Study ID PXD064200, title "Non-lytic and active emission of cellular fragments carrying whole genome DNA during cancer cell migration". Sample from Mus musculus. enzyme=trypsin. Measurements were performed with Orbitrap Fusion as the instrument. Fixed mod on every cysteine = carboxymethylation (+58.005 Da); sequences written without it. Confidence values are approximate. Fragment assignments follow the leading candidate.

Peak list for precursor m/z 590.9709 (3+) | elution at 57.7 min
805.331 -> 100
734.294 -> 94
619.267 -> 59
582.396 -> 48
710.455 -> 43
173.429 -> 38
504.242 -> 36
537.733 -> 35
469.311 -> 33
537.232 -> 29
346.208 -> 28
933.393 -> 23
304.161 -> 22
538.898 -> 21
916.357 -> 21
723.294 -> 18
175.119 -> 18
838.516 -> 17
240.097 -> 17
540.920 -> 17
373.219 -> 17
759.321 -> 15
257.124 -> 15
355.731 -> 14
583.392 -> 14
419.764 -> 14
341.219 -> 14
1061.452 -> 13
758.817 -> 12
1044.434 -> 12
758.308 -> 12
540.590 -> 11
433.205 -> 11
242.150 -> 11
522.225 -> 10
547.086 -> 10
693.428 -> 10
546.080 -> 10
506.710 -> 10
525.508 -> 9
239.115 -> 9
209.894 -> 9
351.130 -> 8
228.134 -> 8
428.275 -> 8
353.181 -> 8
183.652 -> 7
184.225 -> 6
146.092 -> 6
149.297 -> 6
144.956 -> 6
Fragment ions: 175.119 y1 | 228.134 int(QV) | 242.150 int(IQ) | 257.124 int(QQ) | 304.161 y2 | 341.219 int(IQV) | 355.731 b6^2+ | 419.764 b7^2+ | 433.205 y3 | 469.311 b4 | 504.242 y4 | 522.225 y9-H2O^2+ | 582.396 b5 | 619.267 y5 | 693.428 b6-NH3 | 710.455 b6 | 734.294 y6 | 805.331 y7 | 838.516 b7 | 916.357 y8-NH3 | 933.393 y8 | 1044.434 y9-NH3 | 1061.452 y9
First choice: KIQVLQQQADDAEER - confident
PTMs: none; Molecular formula: C73H123N23O28; Mass error: +0.0 ppm; Explained intensity: 62%; Bonds covered: 11 of 14; Observed mass: 1769.891 Da; Stretches of unproven order: K1-V4